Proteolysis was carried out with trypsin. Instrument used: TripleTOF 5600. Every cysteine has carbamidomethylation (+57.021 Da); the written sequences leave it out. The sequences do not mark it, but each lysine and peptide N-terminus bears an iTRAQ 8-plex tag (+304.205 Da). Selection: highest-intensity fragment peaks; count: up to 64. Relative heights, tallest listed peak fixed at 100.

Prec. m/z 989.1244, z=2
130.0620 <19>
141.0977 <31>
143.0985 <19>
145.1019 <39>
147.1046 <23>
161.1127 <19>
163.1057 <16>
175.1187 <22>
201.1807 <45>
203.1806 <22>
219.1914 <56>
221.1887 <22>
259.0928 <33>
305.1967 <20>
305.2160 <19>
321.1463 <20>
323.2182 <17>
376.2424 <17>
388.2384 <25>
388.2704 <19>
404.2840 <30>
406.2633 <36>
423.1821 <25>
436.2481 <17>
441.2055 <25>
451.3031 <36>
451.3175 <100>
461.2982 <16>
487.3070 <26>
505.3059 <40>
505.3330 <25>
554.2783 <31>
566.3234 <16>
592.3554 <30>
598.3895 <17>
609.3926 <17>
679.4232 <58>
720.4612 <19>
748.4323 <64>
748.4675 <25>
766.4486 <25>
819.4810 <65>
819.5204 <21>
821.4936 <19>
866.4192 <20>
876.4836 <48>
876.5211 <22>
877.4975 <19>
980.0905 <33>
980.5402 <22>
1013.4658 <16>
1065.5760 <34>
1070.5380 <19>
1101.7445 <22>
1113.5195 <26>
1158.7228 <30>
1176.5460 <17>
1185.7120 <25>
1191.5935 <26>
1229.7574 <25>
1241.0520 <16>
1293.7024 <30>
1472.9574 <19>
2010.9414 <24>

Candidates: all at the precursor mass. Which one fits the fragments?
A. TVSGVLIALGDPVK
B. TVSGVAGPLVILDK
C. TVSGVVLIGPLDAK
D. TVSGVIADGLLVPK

It is B, TVSGVAGPLVILDK. b and y ion matches: 7 for A, 10 for B, 5 for C and 5 for D.

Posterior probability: 99%
Annotation: y1 at 451.3175; b6 at 819.4810; b5 at 748.4323; y3 at 679.4232; b1 at 406.2633; precursor-H2O(2+) at 980.0905; y8 at 1158.7228; b3 at 592.3554; b2-H2O at 487.3070; b10 at 1185.7120; b2 at 505.3330; y9 at 1229.7574; b7 at 876.5211